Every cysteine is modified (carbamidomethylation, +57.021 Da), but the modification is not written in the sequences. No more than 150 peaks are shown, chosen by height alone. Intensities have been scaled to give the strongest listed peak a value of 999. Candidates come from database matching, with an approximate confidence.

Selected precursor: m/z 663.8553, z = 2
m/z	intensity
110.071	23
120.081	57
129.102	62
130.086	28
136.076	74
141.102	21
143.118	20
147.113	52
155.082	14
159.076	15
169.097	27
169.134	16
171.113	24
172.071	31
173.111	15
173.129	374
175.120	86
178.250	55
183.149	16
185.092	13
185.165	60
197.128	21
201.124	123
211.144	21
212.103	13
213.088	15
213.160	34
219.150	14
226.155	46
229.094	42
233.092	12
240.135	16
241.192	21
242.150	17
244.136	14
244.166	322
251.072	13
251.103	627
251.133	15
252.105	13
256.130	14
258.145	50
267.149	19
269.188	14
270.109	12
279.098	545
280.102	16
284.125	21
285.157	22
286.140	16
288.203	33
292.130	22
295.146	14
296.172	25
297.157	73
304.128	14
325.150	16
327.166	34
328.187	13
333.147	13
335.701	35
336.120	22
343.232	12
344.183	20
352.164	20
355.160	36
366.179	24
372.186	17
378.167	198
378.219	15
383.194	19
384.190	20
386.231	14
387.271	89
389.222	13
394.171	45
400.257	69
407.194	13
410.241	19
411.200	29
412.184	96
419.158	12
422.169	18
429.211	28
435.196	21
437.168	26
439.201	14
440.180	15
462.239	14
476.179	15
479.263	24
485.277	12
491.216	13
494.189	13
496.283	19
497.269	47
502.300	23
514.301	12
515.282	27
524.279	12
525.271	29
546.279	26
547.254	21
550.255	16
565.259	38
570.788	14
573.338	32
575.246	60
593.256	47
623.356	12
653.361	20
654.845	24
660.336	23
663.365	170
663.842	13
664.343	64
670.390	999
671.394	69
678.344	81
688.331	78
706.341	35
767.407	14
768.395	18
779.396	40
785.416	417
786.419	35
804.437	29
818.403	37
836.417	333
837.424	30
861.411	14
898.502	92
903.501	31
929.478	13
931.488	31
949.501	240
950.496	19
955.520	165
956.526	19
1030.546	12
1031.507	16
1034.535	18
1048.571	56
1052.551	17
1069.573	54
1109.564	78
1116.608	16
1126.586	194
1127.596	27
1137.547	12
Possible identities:
  SLGNGIDPADVIR | firm
Formula: C56H95N17O20
Calculated mass: 1325.6939 Da
Matched intensity: 43%
Bonds covered: 11 of 12
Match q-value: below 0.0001
Measured neutral mass: 1325.696 Da
Order taken from the database: S1-L2
Fragment matches: {"141.10": "internal PA-CO", "143.12": "internal LG-CO", "169.10": "internal PA", "171.11": "internal LG", "172.07": "internal GN", "173.13": "a2", "175.12": "y1", "185.09": "internal DP-CO", "185.17": "internal VI-CO", "201.12": "b2", "213.09": "internal DP", "213.16": "internal VI", "229.09": "internal GNG", "240.14": "b3-H2O", "258.15": "b3", "284.13": "internal DPA", "285.16": "internal LGN", "286.14": "internal GID", "288.20": "y2", "328.19": "internal DVI", "335.70": "y6++", "355.16": "b4-NH3", "372.19": "b4", "383.19": "internal GIDP", "387.27": "y3", "411.20": "b5-H2O", "412.18": "b5-NH3", "429.21": "b5", "485.28": "y4-NH3", "502.30": "y4", "524.28": "b6-H2O", "525.27": "b6-NH3", "573.34": "y5", "653.36": "y6-NH3", "654.85": "prec-H2O++", "670.39": "y6", "671.39": "y6 isotope", "767.41": "y7-H2O", "768.40": "y7-NH3", "785.42": "y7", "786.42": "y7 isotope", "898.50": "y8", "955.52": "y9", "956.53": "y9 isotope", "1052.55": "y10-NH3", "1069.57": "y10", "1109.56": "y11-NH3", "1126.59": "y11", "1127.60": "y11 isotope"}
Probably co-isolated: DYVLGTYDGVPK, charge 2, m/z 663.83; its peaks: y1 147.11, y2 244.17, b2 279.10, y3 343.23, b3 378.17, y4 400.26, y5 515.28, y6 678.34, y7 779.40, y8 836.42, y9 949.50, y10 1048.57

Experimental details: The sample was taken from Moorella thermoacetica ATCC 39073. Sample conditions: strain: ATCC 39073. The enzyme used for digestion was trypsin. Acquisition: HCD on Orbitrap Fusion Lumos.